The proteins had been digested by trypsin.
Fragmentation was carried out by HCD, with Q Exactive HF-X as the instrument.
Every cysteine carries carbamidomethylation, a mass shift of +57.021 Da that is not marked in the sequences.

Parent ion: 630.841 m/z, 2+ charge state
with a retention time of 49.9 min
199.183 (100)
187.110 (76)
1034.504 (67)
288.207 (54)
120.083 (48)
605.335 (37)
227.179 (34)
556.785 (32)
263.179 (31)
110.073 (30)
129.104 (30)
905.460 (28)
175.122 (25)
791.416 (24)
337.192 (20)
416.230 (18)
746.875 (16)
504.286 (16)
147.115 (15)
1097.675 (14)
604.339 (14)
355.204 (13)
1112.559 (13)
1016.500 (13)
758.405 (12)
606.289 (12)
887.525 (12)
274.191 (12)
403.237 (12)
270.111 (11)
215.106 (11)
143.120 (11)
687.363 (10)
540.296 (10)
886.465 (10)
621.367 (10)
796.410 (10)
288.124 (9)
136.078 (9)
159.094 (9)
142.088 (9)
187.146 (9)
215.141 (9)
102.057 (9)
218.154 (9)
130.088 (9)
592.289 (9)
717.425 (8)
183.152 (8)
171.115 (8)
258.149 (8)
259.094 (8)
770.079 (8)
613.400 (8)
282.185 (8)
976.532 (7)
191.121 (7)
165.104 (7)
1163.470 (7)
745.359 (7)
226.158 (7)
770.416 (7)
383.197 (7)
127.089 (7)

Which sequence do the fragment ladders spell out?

Precursor m/z 630.841 at 2+ works out to 1259.667 Da neutral mass.

y series, read from the C-terminus, starting from water plus a proton (19.018):
y1 175.122: +156.104 = R
y2 288.207: +113.085 = L/I
y3 403.237: +115.030 = D
y4 504.286: +101.049 = T
y5 605.335: +101.049 = T
y6 791.416: +186.081 = W
y7 905.460: +114.044 = N
y8 1034.504: +129.044 = E
Between the last y ion and the whole peptide (MH+): 226.17 = perhaps L/I + L/I

These steps get as far as [226.17]ENWTTDLR, leaving the gaps open. I and L are not distinguished.

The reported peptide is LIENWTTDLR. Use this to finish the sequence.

226.17 Da is LI, whose residues add up to 226.168.
Total: 1259.651 Da calculated, 1259.667 Da from the precursor.

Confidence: 0.99
Peaks accounted for: 102.06: immonium E; 159.09: immonium W; 175.12: y1; 199.18: a2; 227.18: b2; 288.21: y2; 403.24: y3; 504.29: y4; 605.34: y5; 791.42: y6; 905.46: y7; 1016.50: y8-H2O; 1034.50: y8
Probable co-eluting peptide: EGTIFNDPEQAFHEVR, charge 3, m/z 630.31; its peaks: 274.19: y2; 288.12: b3; 540.30: y4; 687.36: y5; 758.41: y6; 886.47: y7; 1112.56: y9